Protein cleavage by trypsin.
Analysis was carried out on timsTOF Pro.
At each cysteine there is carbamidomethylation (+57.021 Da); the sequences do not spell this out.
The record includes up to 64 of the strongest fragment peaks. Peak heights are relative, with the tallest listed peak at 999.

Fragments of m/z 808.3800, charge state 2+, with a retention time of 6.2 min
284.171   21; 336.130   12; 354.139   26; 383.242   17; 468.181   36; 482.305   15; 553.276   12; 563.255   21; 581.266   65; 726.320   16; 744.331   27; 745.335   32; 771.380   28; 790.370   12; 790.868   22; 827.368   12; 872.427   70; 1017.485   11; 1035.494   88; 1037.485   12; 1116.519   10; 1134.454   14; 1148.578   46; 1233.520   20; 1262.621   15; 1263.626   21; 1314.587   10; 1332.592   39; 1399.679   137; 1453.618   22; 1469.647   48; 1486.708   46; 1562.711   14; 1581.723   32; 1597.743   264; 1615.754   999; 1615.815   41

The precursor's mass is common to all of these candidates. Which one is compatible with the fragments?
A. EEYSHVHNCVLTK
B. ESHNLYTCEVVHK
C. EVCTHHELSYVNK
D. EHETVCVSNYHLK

The answer is ESHNLYTCEVVHK, option B.

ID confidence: very strong, 99%
Labelled peaks: 284.171 y2+, 336.130 b3-H2O+, 354.139 b3+, 383.242 y3+, 468.181 b4+, 482.305 y4+, 553.276 a5+, 563.255 b5-H2O+, 581.266 b5+, 726.320 b6-H2O+, 744.331 b6+, 771.380 y6+, 827.368 b7-H2O+, 872.427 y7+, 1017.485 y8-H2O+, 1035.494 y8+, 1134.454 b9+, 1148.578 y9+, 1233.520 b10+, 1262.621 y10+, 1263.626 y10+ M+1, 1314.587 b11-H2O+, 1332.592 b11+, 1399.679 y11+, 1469.647 b12+, 1486.708 y12+, 1615.754 prec+